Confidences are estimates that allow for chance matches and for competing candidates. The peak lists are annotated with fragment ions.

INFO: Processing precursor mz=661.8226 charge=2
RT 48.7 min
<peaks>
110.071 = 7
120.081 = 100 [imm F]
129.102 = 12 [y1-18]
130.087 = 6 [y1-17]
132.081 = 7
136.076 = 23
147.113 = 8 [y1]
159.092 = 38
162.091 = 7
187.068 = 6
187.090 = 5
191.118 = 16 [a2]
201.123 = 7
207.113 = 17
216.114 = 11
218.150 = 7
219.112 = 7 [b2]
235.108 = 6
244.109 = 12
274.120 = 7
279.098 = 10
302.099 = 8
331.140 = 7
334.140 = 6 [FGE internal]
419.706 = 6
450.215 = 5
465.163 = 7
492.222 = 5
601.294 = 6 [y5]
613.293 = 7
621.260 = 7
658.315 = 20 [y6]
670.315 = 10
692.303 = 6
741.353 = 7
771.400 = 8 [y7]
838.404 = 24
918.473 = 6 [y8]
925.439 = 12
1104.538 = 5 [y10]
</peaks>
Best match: AFGEFLGPDQNK (0.99)
Monoisotopic mass: 1321.6303 Da
Bond coverage: 6 of 11
From protein: S-formylglutathione hydrolase (ESD, A0A5F9CIR3)
Protein positions: 253-264
Taxon: Oryctolagus cuniculus
Observed mass: 1321.631 Da

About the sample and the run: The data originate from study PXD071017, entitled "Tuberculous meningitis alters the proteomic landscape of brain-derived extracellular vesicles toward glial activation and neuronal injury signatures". organism=Oryctolagus cuniculus. Sample details: material: brain-derived extracellular vesicles. Digestion protease: trypsin. What were the spectra measured on? Orbitrap Exploris 240.